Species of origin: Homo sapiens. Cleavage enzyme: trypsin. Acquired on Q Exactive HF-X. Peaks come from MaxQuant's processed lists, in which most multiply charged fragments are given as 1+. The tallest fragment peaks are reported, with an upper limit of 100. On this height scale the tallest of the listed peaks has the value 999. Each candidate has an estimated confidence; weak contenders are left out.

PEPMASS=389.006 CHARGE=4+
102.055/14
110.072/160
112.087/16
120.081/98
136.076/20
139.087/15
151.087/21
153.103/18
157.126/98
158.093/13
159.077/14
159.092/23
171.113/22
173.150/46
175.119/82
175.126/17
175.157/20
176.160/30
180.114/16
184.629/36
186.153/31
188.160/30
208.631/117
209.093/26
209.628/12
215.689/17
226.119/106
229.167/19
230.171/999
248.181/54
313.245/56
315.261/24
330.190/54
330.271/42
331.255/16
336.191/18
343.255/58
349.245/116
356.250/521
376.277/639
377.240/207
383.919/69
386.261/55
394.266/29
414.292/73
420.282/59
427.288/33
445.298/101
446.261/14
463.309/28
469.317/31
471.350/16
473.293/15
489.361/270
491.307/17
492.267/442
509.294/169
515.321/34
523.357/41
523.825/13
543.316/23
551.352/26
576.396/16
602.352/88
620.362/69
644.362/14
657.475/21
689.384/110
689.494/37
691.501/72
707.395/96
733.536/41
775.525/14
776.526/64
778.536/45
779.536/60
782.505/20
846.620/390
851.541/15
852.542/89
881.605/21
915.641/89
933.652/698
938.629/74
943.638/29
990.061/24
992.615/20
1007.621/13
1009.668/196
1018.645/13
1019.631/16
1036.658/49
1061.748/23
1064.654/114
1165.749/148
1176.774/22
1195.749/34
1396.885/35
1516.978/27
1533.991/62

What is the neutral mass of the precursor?
1551.995 Da, which is the difference m/z − 1.00728 multiplied by 4.

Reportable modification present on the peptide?
Yes, it is modified: a TMT 6/10/11-plex tag on K3, a TMT 6/10/11-plex tag on K5 and a TMT 6/10/11-plex tag on K7.

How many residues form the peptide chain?
The peptide is 7 residues long.

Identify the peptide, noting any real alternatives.
FDK[TMT6plex]SK[TMT6plex]LK[TMT6plex]
Chance of being right: 0.98
Alternatives: none close

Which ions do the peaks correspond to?
imm. F 120.081 | whole tag 230.171 | y1 376.277 | y6+++ 469.317 | y2-H2O 471.350 | y2 489.361 | b5-H2O++ 523.825 | b3-H2O 602.352 | b3 620.362 | b4-H2O 689.384 | b4 707.395 | y3 846.620 | y4-H2O 915.641 | y4 933.652 | a5 1036.658 | b5 1064.654

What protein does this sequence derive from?
Thymosin beta-4, Y-chromosomal (TMSB4Y, O14604), residues 13 to 19 (not unique: other genes encoding it, 1).

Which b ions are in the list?
b3, b4 and b5.

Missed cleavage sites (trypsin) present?
The count is 2, after K3 and K5.